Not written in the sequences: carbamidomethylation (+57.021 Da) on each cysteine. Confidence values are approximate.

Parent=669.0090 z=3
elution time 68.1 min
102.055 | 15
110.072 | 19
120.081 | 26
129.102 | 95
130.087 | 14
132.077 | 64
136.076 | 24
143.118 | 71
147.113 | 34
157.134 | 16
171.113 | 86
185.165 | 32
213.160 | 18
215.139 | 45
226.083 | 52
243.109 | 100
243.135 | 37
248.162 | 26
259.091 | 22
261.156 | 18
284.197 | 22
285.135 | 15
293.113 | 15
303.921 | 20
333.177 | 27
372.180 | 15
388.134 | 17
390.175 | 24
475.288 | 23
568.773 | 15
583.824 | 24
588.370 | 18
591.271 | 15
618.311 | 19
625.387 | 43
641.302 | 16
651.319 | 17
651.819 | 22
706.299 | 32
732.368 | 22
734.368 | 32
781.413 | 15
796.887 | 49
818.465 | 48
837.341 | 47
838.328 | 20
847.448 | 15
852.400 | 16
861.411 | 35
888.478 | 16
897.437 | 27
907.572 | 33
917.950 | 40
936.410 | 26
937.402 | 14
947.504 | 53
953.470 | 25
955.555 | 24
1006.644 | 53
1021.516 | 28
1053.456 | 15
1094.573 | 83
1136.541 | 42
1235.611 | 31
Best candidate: VALEEEVVDSSISEKENK
Reliability: 90%
Modified residues: none
Elemental formula: C84H141N21O35
Precursor mass error: +7.6 ppm
Matched intensity: 37%
Cleavages seen: 12 of 17
Order not fixed by the main ion series: E6-V7, S13-E16
Peak identities:
immonium E 102.06
y1-H2O+ 129.10
y1-NH3+ 130.09
a2+ 143.12
y1+ 147.11
b2+ 171.11
y2+ 261.16
b3+ 284.20
int EEE 388.13
y10++ 568.77
y11++ 618.31
y13++ 732.37
y6+ 734.37
y14++ 796.89
y7+ 847.45
y15-H2O++ 852.40
y15++ 861.41
y16++ 917.95
y17++ 953.47
y9+ 1021.52
y10+ 1136.54
y11+ 1235.61
Probably co-isolated: IKKLEDDILVMDDQNSK/3 at m/z 668.68, with y5+ 591.27, y6+ 706.30, y7+ 837.34, y8+ 936.41

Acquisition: The sample originates from Mus musculus. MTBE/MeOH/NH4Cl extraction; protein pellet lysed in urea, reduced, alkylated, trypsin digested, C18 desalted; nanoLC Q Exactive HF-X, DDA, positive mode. Conditions of this sample: genotype: wild type; health: healthy. Enzymatic digestion was performed using trypsin. Instrument used: Q Exactive HF-X. Fragmentation used: HCD.